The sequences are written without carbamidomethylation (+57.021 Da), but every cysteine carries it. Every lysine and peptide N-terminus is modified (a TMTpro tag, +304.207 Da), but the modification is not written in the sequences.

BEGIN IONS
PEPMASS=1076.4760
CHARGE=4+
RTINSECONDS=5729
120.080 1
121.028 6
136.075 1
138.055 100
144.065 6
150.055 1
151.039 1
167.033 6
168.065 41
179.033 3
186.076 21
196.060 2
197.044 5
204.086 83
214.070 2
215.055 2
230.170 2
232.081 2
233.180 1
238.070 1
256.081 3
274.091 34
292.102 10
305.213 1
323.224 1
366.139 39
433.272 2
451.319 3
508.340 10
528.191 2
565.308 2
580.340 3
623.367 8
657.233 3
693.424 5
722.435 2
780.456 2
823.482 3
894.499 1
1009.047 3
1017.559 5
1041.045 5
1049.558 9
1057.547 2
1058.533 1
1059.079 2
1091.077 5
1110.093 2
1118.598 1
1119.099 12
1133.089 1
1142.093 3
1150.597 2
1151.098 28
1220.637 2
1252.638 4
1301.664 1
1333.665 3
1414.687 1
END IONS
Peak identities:
y1	451.319
y2	508.340
y3	623.367
y4	722.435
y5	823.482
y7	1057.547
b2	433.272
b3	580.340
b4	693.424
b5	780.456
b6	894.499
HexNAc fragment	138.055
HexNAc fragment	144.065
HexNAc-2H2O	168.065
HexNAc-H2O	186.076
HexNAc	204.086
NeuAc-H2O	274.091
NeuAc	292.102
HexHexNAc	366.139
Hex2HexNAc	528.191
HexHexNAcNeuAc	657.233
Y0++	1049.558
Y1++	1151.098
Y2++	1252.638
Y3++	1333.665
Y4++	1414.687
immonium F	120.080
cleaved tag	305.213
ID: GAFISN[Glycan:HexNAc4Hex5NeuAc2]FSM[Oxidation]TVDGK
Confidence: probable
Calculated mass: 4301.8786 Da; Error: -0.9 ppm; Intensity explained: 83%; Bonds covered: 11 of 13; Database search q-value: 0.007; Protein: Inter-alpha-trypsin inhibitor heavy chain H2 (ITIH2, P19823); Location: 113-126; Precursor neutral mass: 4301.875 Da; Residues whose order the peaks leave open: G1-A2, S8-M9

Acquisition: The biological material was derived from Homo sapiens. The proteins had been digested by trypsin. Acquired on Orbitrap Exploris 480 with HCD.